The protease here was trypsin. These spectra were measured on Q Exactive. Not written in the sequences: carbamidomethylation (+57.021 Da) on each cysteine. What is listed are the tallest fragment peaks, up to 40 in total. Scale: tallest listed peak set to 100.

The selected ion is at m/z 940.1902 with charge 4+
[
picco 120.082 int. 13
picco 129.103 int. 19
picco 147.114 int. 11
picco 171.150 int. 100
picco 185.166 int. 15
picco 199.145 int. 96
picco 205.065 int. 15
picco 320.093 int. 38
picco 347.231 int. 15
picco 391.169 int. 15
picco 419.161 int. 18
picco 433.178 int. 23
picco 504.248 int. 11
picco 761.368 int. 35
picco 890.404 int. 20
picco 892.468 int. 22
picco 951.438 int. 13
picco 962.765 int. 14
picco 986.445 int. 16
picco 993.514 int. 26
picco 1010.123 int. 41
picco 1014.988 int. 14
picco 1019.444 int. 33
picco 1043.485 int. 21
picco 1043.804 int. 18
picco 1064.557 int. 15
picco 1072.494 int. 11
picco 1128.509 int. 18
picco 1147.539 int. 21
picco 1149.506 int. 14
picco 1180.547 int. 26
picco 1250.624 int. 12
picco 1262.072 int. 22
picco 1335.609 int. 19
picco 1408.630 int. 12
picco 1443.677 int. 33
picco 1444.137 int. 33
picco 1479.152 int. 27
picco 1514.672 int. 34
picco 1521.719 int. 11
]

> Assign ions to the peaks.
m/z 120.08: imm. F
m/z 129.10: y1-H2O
m/z 147.11: y1
m/z 171.15: a2
m/z 199.15: b2
m/z 205.07: int(GM(ox))
m/z 320.09: int(GM(ox)D)
m/z 419.16: int(GM(ox)DV)
m/z 433.18: int(IGM(ox)D)
m/z 890.40: y8
m/z 962.77: y24 3+
m/z 986.45: y25 3+
m/z 1010.12: y26 3+
m/z 1014.99: y17 2+
m/z 1019.44: y9
m/z 1072.49: y18 2+
m/z 1128.51: y19-NH3 2+
m/z 1147.54: y10
m/z 1149.51: y30 3+
m/z 1180.55: y20 2+
m/z 1262.07: y21 2+
m/z 1335.61: y22 2+
m/z 1479.15: y25 2+
m/z 1514.67: y26 2+
m/z 1521.72: y13

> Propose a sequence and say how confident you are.
VVIGM(ox)DVAASEFYSEDKTYDLNFKEENNNGSQK 0.99